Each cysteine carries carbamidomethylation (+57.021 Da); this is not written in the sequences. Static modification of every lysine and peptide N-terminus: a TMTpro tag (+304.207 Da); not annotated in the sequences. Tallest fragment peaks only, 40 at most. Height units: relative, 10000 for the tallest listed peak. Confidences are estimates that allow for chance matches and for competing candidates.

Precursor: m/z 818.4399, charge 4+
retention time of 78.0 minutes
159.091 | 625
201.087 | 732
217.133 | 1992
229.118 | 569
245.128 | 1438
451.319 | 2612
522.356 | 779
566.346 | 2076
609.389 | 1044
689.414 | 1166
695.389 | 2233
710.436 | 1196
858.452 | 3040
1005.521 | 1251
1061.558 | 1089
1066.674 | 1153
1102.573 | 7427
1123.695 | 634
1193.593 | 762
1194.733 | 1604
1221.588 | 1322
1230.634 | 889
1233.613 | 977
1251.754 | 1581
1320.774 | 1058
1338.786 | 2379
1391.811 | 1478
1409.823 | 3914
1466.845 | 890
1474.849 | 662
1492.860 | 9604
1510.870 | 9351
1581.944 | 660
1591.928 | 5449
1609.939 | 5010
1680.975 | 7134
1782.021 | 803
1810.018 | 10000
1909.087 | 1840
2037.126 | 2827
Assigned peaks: 451.32 (y1), 566.35 (y2), 695.39 (y3), 858.45 (y4), 1005.52 (y5), 1102.57 (y6), 1233.61 (y7), 1066.67 (b4), 1123.70 (b5), 1194.73 (b6), 1251.75 (b7), 1338.79 (b8), 1409.82 (b9), 1510.87 (b10), 1609.94 (b11), 1680.98 (b12), 1810.02 (b13), 1909.09 (b14), 1320.77 (b8-H2O), 1391.81 (b9-H2O), 1492.86 (b10-H2O), 1591.93 (b11-H2O), 1581.94 (a11), 1782.02 (a13), 201.09 (AE internal), 217.13 (PF-CO internal), 229.12 (EV internal), 245.13 (PF internal)
Leading candidate: SKLEGAGSATVAEVEMPFYEDK
Reliability: 0.99
Precursor error: -0.2 ppm
Intensity explained: 87%
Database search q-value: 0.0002
Protein match: Microtubule-associated protein 2 (Map2, P15146)
Residues: 545-566
Order taken from the database: S1-E4

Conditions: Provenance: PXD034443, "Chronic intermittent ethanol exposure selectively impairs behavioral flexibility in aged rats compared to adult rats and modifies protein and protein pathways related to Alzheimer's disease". Organism: Rattus norvegicus. Sample conditions: material: hippocampus; time: aged (70 weeks old at start); tmt mix: ethanol gavage and water gavage rats; fraction: 24. The sample was digested using trypsin. Instrument used: Q Exactive HF.